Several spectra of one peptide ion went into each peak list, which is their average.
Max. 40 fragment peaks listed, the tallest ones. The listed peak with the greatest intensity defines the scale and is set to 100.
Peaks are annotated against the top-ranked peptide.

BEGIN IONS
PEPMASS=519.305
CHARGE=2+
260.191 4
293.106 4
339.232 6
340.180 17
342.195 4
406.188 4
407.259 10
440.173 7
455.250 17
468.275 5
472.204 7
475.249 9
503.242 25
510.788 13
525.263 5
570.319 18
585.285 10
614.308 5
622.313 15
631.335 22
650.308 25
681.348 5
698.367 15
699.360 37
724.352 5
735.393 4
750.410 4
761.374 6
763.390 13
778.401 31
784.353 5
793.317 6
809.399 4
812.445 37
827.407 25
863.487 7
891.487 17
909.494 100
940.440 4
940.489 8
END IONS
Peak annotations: 260.191 [y2] | 293.106 [internal EY] | 339.232 [b3] | 340.180 [internal PIE] | 406.188 [internal IEY] | 407.259 [y3] | 440.173 [internal EYF] | 455.250 [y7^2] | 468.275 [b4] | 503.242 [internal PIEY] | 510.788 [parent-17^2] | 570.319 [y4] | 614.308 [b5-17] | 631.335 [b5] | 650.308 [internal PIEYF] | 681.348 [y5-18] | 699.360 [y5] | 750.410 [a6] | 761.374 [b6-17] | 763.390 [internal PIEYFL] | 778.401 [b6] | 812.445 [y6] | 863.487 [a7] | 891.487 [b7] | 909.494 [y7]
Leading candidate: KPIEYFLK
Estimated confidence: 0.99
Molecular formula: C52H80N10O12; Calculated monoisotopic mass: 1036.5957 Da; Backbone bonds with an ion: 7 of 7

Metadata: Sample source (organism): Zea mays. The fragments were produced by CID.